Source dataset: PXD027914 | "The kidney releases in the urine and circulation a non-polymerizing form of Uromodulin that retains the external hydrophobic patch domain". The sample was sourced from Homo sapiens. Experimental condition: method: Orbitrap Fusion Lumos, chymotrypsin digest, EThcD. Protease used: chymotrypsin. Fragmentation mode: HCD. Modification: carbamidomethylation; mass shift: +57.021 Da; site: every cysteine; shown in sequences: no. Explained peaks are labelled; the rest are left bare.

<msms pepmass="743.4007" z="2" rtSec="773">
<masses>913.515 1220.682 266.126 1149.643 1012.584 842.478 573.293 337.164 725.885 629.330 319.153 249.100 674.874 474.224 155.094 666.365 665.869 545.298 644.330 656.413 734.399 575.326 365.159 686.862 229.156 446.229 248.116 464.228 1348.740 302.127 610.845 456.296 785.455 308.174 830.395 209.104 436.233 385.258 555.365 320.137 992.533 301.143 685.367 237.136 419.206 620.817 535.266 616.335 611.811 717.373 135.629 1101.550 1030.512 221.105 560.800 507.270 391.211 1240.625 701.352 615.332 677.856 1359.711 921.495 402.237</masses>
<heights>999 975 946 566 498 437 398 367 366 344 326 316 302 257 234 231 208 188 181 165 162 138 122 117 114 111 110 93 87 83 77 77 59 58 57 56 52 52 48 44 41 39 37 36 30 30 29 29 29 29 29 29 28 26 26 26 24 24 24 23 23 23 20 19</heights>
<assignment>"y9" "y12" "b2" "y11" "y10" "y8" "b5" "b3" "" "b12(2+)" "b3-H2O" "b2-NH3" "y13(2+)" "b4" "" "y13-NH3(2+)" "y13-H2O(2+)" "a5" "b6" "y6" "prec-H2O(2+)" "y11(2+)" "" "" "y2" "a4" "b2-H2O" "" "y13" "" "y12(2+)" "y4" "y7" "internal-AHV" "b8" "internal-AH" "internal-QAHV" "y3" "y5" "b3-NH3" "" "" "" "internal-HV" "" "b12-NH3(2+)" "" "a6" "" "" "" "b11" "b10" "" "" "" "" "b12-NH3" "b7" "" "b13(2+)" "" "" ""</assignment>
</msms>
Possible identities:
1. HQAHVAGETVARPL, probability 0.99
Mods: none
Calculated mass: 1484.7848 Da
Precursor error: +1.4 ppm
Bonds covered: 13 of 13
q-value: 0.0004
Observed mass: 1484.787 Da